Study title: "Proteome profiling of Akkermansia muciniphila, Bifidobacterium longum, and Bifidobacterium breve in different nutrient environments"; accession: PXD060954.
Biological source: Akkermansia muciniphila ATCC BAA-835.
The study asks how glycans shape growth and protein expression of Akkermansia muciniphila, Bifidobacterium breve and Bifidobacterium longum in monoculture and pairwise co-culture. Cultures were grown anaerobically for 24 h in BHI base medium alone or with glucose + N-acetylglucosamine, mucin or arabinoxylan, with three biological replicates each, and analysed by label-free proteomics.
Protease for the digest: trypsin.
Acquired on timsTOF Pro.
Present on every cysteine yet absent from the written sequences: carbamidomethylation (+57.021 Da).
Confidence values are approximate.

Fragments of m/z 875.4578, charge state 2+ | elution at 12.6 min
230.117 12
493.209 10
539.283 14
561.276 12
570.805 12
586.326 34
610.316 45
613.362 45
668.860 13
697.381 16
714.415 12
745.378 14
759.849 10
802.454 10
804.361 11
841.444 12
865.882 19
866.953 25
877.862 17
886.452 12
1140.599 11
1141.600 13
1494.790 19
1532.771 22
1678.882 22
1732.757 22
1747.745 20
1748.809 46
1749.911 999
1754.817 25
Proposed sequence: APSTGPVPNQSTPLNAAK, probability 0.90
Modifications: none
Elemental formula: C75H124N22O26
Monoisotopic mass: 1748.9057 Da
Precursor error: -2.7 ppm
Bonds covered: 8 of 17
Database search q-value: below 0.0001
Taxon: Akkermansia muciniphila
Observed mass: 1748.901 Da
Residues whose order the peaks leave open: P2-S3, P6-V7, P8-S11, P13-A16, A17-K18
Assigned peaks:
570.81 → y11 2+
610.32 → b7
613.36 → y6
668.86 → y13 2+
697.38 → y14 2+
714.42 → y7
866.95 → precursor-NH3 2+
1140.60 → y11
1141.60 → y11 M+1
1494.79 → y15
1532.77 → b16
1678.88 → y17
1749.91 → precursor